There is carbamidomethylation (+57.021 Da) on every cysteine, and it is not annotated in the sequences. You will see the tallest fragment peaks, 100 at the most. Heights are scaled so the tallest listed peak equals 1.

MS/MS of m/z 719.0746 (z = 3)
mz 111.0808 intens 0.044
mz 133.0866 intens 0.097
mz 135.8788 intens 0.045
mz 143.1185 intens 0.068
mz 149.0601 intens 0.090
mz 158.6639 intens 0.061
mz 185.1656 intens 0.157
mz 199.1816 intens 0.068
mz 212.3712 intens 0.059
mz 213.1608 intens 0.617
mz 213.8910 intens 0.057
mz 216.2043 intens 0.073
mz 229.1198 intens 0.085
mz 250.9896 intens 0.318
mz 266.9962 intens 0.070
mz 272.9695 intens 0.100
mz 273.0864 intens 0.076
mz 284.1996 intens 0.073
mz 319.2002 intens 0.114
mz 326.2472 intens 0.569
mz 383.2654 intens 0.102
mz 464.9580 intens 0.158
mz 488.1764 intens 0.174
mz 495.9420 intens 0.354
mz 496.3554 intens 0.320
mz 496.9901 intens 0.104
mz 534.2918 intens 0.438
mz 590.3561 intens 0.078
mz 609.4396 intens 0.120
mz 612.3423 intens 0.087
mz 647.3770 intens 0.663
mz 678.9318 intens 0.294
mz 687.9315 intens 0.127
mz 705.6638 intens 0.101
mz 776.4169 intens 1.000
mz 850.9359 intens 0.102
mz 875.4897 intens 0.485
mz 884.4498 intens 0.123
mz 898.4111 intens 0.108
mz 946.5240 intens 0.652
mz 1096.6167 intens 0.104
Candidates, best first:
1. VIIIGIGNSGGDLAVEISQTAK (99%)
Modifications: none; Calculated monoisotopic mass: 2154.1896 Da; Backbone bonds with an ion: 11 of 21; Source protein: Flavin-containing monooxygenase 5 (FMO5, P49326); Residues: 188-209; Protein's organism: Homo sapiens; Measured neutral mass: 2154.202 Da
Annotated peaks:
185.1656: a2
213.1608: b2
229.1198: internal-DL
284.1996: internal-IIG
319.2002: y3
326.2472: b3
496.3554: b5
534.2918: y5
609.4396: b6
647.3770: y6
776.4169: y7
875.4897: y8
946.5240: y9
1096.6167: b12

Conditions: Sample source (organism): Homo sapiens. Protein cleavage by trypsin. Fragmented using HCD.